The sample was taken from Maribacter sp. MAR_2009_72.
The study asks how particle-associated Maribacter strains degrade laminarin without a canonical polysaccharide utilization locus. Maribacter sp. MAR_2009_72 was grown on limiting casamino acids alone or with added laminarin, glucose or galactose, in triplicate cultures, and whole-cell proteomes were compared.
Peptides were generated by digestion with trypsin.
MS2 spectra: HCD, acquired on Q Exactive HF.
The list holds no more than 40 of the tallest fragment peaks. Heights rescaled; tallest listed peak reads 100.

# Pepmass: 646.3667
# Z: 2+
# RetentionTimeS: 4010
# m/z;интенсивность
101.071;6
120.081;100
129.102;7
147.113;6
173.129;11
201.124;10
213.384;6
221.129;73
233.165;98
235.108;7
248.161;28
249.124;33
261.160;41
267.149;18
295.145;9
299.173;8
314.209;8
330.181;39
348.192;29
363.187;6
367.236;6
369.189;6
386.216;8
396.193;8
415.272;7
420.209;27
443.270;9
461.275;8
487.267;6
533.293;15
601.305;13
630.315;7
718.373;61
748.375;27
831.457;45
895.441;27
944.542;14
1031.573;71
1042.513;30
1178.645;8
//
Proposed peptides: {"IFSLLANIGDTK": "99%"}
Modified residues: none | Intensity explained: 70% | Bond coverage: 10 of 11 | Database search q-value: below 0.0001 | Measured neutral mass: 1290.719 Da
Assigned peaks: 120.08 immonium F | 233.17 a2 | 1031.57 y10 | 718.37 y7 | 831.46 y8 | 261.16 b2 | 330.18 b3-H2O | 348.19 b3 | 248.16 y2 | 420.21 y4 | 533.29 y5 | 944.54 y9 | 173.13 int SL-CO | 201.12 int SL | 443.27 b4-H2O | 461.28 b4 | 314.21 int SLL | 1178.65 y11 | 299.17 int LAN | 235.11 int FS | 630.32 y6-NH3 | 129.10 y1-H2O | 363.19 y3 | 147.11 y1